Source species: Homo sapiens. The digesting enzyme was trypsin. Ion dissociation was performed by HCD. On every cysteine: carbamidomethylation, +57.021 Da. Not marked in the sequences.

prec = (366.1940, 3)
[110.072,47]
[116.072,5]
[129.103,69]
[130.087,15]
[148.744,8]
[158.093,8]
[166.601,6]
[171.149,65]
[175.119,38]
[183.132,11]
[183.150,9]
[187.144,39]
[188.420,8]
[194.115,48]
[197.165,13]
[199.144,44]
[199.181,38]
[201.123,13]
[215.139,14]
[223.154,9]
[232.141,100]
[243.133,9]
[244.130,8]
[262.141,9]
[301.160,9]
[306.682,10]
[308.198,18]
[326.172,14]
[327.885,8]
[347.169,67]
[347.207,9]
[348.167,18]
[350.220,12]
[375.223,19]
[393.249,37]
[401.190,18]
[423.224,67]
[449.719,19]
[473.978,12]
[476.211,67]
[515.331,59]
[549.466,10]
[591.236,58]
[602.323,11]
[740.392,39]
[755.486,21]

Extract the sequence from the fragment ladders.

Neutral precursor mass: 1095.560 Da, from m/z 366.1940 at charge 3+.

Reading the y ions from the C-terminus, with water plus a proton (19.018) as the start:
y1 175.119: +156.101 = R
y2 232.141: +57.022 = G
y3 347.169: +115.028 = D
y4 476.211: +129.042 = E
y5 591.236: +115.025 = D
From the final y ion to the full peptide (MH+): 505.33 = a gap (residues unknown)

b series, read from the N-terminus, starting from a proton (1.007):
b2 199.144: +198.137 = maybe V + V
b4 393.249: +194.105 = maybe P + P

The complement of y 591.236 lies 113.09 from b 393.249: L/I

Sequence with mass gaps: <198.137><194.105>LDEDGR. Read L as L or I.

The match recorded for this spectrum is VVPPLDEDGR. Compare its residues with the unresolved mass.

The gap of 198.137 is VV, calculated 198.137.
The gap of 194.105 is PP, calculated 194.106.
The whole peptide comes to 1095.556 Da, against 1095.560 measured.

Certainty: 99%
Fragment assignments: y1-NH3 = 158.093, a2 = 171.149, y1 = 175.119, b2 = 199.144, y2 = 232.141, PPL internal = 308.198, PLD internal = 326.172, y3 = 347.169, b4 = 393.249, y7++ = 401.190, PPLD internal = 423.224, y8++ = 449.719, y4 = 476.211, y5 = 591.236